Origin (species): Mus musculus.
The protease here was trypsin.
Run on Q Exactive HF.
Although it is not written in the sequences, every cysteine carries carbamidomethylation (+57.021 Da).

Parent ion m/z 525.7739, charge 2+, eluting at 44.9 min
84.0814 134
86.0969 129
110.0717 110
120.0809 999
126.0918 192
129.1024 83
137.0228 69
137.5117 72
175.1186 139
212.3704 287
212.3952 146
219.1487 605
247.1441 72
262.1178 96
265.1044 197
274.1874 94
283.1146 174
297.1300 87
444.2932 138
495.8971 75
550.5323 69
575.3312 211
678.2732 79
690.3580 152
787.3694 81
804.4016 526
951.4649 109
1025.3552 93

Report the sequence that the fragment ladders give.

From precursor m/z 525.7739 and charge 2+, the neutral mass comes to 1049.533 Da.

From the C-terminus, the y series, with water plus one proton (19.018) as its origin:
y1 175.1186: +156.1008 = R
y2 274.1874: +99.0688 = V
y? 444.2932: +170.1058 = perhaps A + V, or G + L/I (order unknown)
y? 575.3312: +131.0380 = M
y? 690.3580: +115.0268 = D
y? 804.4016: +114.0436 = N
y? 951.4649: +147.0633 = F
Intact peptide (MH+) less the final y ion: 99.08 = V

Sequence with mass gaps: VFNDM[170.1058]VR.

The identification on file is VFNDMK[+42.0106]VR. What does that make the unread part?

K[+42.0106] accounts for the 170.1058 gap (calc. 170.106).
The whole peptide comes to 1049.533 Da, against 1049.533 measured.

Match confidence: confident
Peak identities:
ion	m/z
F immonium	120.08
K(ac)-NH3 immonium	126.09
y1	175.12
a2	219.15
b2	247.14
internal FN	262.12
y2	274.19
y3	444.29
y4	575.33
y5	690.36
y6-NH3	787.37
y6	804.40
y7	951.46